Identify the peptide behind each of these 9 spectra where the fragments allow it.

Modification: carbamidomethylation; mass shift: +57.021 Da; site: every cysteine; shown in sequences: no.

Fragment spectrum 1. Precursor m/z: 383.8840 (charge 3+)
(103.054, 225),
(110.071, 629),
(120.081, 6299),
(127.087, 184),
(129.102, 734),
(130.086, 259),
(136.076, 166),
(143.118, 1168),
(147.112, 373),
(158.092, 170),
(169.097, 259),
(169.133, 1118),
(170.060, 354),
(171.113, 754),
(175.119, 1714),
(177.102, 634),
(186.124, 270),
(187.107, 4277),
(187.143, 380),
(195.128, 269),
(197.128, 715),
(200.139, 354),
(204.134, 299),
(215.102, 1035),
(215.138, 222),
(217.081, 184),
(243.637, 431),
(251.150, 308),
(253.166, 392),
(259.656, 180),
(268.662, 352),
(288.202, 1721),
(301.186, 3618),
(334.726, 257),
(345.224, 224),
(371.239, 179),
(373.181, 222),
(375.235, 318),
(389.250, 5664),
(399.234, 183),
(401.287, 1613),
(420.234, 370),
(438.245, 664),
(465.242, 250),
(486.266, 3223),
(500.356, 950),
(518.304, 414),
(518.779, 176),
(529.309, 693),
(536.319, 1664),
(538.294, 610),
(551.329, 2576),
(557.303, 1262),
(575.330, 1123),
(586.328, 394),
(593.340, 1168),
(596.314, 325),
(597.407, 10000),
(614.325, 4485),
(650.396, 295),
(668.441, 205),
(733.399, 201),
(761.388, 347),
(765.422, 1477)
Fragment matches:
175.119	y1 +R
288.202	y2 +L
389.250	y3 +T
195.128	y3(2+)
536.319	y4 +F
268.662	y4(2+)
593.340	y5 +G
518.779	y9(2+)
371.239	b3 +IRT
186.124	b3(2+)
486.266	b4 +D
243.637	b4(2+)
557.303	b5 +A
614.325	b6 +G
761.388	b7 +F
158.092	y1-NH3
518.304	y4-H2O
259.656	y4-H2O(2+)
575.330	y5-H2O
253.166	b2-NH3
127.087	b2-NH3(2+)
596.314	b6-H2O
529.309	a5
586.328	a6
733.399	a7
187.143	internal TL-CO
197.128	internal TL-H2O
215.138	internal TL
217.081	internal TD
373.181	internal RTD
120.081	immonium F
Match: IRTDAGFTLR - almost certain
Precursor error: -0.0 ppm

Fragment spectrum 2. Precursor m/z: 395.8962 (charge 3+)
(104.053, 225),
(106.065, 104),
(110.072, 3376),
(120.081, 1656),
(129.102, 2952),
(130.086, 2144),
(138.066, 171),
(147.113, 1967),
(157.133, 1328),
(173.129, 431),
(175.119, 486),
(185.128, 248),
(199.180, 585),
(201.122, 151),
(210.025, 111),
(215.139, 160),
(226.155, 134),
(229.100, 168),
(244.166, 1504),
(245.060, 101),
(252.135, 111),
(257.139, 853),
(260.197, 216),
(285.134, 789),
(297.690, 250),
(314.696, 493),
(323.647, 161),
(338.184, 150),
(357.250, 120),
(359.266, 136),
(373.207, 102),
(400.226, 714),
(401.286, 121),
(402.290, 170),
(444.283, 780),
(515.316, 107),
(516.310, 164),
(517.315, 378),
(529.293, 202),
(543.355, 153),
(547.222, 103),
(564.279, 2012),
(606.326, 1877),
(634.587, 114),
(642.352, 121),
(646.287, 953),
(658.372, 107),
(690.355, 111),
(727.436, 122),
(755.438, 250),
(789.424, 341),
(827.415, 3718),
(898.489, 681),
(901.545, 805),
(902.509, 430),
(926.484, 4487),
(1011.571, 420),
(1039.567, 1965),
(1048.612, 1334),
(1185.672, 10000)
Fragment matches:
147.113	y1 +K
260.197	y2 +I
359.266	y3 +V
901.545	y8
1048.612	y9 +F
285.134	b2 +HF
827.415	b7
926.484	b8 +V
1039.567	b9 +I
129.102	y1-H2O
130.086	y1-NH3
257.139	a2
898.489	a8
1011.571	a9
1185.672	precursor
157.133	internal AL-CO
185.128	internal AL
110.072	immonium H
120.081	immonium F
Match: HFSALRDVIK - almost certain
Precursor error: +0.2 ppm

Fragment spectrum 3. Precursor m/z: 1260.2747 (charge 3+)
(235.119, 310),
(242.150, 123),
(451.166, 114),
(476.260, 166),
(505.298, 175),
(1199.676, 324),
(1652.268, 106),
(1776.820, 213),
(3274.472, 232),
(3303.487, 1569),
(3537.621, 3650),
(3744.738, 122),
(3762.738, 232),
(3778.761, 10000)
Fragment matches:
505.298	y5
1776.820	y15
1652.268	y28(2+)
3537.621	y30 +PH
242.150	b2 +LQ
476.260	b4 +PH
3274.472	b27
Match: LQPHPMDEQDQLLLSEKPQLCQLCQEDGSLTK - about even

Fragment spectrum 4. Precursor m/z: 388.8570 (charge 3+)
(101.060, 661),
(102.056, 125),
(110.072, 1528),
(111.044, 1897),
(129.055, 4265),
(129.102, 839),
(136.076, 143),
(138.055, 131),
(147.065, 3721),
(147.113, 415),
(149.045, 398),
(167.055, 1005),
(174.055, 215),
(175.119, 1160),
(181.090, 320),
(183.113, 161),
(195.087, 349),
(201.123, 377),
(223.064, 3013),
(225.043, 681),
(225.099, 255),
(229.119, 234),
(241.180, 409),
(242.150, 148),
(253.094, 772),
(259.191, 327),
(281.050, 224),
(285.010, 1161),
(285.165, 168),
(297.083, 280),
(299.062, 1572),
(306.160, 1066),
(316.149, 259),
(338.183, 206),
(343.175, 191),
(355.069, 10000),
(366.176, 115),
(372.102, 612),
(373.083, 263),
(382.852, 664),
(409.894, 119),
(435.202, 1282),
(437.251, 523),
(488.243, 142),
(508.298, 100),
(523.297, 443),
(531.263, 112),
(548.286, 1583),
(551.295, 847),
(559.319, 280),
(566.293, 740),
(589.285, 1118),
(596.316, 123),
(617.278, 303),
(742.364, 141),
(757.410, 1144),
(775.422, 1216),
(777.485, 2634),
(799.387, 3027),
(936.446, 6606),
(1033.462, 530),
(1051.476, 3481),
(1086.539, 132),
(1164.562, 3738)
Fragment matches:
175.119	y1 +R
306.160	y2 +M
435.202	y3 +E
548.286	y4 +L
343.175	y5(2+) +H
742.364	y6 +G
799.387	y7 +G
936.446	y8 +H
1051.476	y9 +D
229.119	b2 +LD
366.176	b3 +H
617.278	b6 +GGH
531.263	y4-NH3
1033.462	y9-H2O
201.123	a2
338.183	a3
589.285	a6
382.852	precursor-H2O(3+)
1164.562	precursor
102.056	immonium E
110.072	immonium H
Match: LDHGGHLEMR - almost certain
Precursor error: -1.2 ppm

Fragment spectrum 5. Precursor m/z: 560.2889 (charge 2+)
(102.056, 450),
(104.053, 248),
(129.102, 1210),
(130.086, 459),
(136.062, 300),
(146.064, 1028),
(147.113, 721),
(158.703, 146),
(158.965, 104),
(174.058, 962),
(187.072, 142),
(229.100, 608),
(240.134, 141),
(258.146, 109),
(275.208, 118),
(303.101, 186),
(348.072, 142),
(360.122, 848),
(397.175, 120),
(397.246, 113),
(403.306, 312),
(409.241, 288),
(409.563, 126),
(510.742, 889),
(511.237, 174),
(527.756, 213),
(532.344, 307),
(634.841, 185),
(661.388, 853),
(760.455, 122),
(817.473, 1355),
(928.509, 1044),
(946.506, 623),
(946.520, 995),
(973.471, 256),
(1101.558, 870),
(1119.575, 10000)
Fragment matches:
147.113	y1 +K
275.208	y2 +K
403.306	y3 +K
532.344	y4 +E
661.388	y5 +E
760.455	y6 +V
817.473	y7 +G
409.241	y7(2+)
946.520	y8 +E
174.058	b1 +[Acetyl]-M
303.101	b2 +E
360.122	b3 +G
973.471	b8
129.102	y1-H2O
130.086	y1-NH3
928.509	y8-H2O
146.064	a1
1119.575	precursor
102.056	immonium E
104.053	immonium M
Match: [Acetyl]-MEGVEEKKK - almost certain
Precursor error: -0.8 ppm

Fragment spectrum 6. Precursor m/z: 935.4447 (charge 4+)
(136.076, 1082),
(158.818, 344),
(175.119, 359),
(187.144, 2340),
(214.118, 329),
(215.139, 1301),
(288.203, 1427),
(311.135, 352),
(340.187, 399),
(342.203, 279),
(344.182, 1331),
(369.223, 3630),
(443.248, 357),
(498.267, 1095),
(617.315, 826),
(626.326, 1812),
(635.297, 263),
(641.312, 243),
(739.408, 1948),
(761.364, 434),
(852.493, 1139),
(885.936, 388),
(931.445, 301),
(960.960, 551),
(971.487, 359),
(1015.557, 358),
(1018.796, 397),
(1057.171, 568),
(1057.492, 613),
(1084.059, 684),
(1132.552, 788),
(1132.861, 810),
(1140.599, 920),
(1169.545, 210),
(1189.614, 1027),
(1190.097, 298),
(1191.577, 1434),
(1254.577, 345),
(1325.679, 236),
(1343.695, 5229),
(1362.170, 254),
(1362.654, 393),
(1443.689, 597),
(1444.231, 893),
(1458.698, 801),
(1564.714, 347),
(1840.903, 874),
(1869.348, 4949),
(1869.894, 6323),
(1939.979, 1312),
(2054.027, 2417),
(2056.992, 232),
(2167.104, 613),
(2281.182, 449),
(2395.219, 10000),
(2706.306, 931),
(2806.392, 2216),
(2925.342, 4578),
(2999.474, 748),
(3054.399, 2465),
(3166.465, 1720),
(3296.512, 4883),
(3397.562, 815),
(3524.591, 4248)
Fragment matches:
175.119	y1 +R
288.203	y2 +L
1191.577	y11
960.960	y18(2+)
2925.342	y27
3054.399	y28 +E
1018.796	y28(3+)
3296.512	y30 +EI
1132.552	y31(3+) +V
3524.591	y32 +E
215.139	b2 +TL
344.182	b3 +E
443.248	b4 +V
187.144	a2
340.187	internal IEP
342.203	internal LEV
136.076	immonium Y
Match: TLEVEIEPGVRDGMEYPFIGEGEPHVDGEPGDLR - highly likely
Precursor error: -0.6 ppm

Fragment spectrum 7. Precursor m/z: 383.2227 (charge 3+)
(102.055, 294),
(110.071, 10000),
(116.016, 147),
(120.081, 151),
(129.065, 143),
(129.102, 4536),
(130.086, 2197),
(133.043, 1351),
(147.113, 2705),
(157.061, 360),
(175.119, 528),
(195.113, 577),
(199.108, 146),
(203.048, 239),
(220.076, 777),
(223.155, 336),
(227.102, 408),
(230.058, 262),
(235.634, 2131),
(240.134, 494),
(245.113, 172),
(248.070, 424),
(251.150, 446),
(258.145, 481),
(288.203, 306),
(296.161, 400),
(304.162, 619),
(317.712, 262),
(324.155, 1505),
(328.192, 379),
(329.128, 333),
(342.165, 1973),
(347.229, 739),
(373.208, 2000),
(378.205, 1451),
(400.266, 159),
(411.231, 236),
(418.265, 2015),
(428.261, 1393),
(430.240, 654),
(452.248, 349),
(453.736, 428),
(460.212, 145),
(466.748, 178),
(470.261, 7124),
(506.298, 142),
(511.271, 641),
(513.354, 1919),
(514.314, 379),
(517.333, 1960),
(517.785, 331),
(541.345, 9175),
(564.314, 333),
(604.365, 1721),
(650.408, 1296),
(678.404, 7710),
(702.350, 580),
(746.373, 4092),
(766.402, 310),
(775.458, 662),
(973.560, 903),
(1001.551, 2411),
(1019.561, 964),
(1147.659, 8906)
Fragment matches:
147.113	y1 +K
373.208	y3 +PE
470.261	y4 +P
235.634	y4(2+)
304.162	y5(2+) +H
428.261	b4
541.345	b5 +L
678.404	b6 +H
775.458	b7 +P
1001.551	b9 +PE
129.102	y1-H2O
130.086	y1-NH3
258.145	y2-H2O
452.248	y4-H2O
411.231	b4-NH3
400.266	a4
650.408	a6
973.560	a9
1147.659	precursor
195.113	internal PP
199.108	internal PE-CO
223.155	internal LH-CO
227.102	internal PE
251.150	internal LH
324.155	internal PPE
102.055	immonium E
110.071	immonium H
Match: RLSALHPPEK - highly likely
Precursor error: -4.1 ppm

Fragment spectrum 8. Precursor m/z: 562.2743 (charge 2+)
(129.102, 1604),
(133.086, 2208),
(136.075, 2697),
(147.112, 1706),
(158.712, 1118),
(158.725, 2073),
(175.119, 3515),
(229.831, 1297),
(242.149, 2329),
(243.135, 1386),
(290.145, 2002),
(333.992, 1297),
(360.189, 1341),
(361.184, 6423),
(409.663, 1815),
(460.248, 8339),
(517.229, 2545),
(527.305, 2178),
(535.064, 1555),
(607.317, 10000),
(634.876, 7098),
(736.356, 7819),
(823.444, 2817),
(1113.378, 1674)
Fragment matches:
175.119	y1 +R
290.145	y2 +D
361.184	y3 +A
460.248	y4 +V
607.317	y5 +F
736.356	y6 +E
517.229	b4
360.189	a3
243.135	internal IE
136.075	immonium Y
Match: [Gln->pyro-Glu]-QYIEFVADR - almost certain
Precursor error: -0.5 ppm

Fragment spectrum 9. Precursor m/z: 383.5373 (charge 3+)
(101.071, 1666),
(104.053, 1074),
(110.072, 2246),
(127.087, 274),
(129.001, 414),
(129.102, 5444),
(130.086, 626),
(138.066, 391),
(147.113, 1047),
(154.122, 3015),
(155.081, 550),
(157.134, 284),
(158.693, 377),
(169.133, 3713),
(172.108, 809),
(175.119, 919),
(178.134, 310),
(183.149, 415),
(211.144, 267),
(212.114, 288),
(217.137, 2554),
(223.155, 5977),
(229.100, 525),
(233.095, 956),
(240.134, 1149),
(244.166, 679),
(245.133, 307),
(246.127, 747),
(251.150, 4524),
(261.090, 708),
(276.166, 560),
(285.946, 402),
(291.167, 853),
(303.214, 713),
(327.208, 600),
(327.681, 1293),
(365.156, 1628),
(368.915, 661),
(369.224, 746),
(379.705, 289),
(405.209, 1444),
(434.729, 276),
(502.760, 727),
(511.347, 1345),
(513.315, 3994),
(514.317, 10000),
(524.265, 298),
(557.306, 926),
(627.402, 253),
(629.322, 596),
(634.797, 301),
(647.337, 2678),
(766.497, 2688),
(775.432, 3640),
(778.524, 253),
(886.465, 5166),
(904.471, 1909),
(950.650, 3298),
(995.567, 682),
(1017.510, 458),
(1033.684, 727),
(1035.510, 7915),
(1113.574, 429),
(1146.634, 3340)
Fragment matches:
147.113	y1 +K
291.167	y3 +GS
405.209	y4 +N
647.337	y6 +EI
775.432	y7 +K
904.471	y8 +E
1035.510	y9 +M
245.133	b2 +LM
129.102	y1-H2O
130.086	y1-NH3
629.322	y6-H2O
379.705	y7-NH3(2+)
886.465	y8-H2O
1017.510	y9-H2O
217.137	a2
104.053	immonium M
Match: LMEKEINGSK - almost certain
Precursor error: -0.6 ppm

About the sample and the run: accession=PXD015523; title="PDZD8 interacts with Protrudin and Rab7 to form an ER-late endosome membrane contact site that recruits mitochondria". The material is from Homo sapiens. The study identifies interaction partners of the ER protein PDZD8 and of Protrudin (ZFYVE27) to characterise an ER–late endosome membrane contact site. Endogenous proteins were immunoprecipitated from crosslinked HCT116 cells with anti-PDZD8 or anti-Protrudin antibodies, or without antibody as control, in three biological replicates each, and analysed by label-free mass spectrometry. Protease used: trypsin. Recorded on Q Exactive Plus. Fragment peaks have been charge-reduced to 1+ wherever their charge could be determined.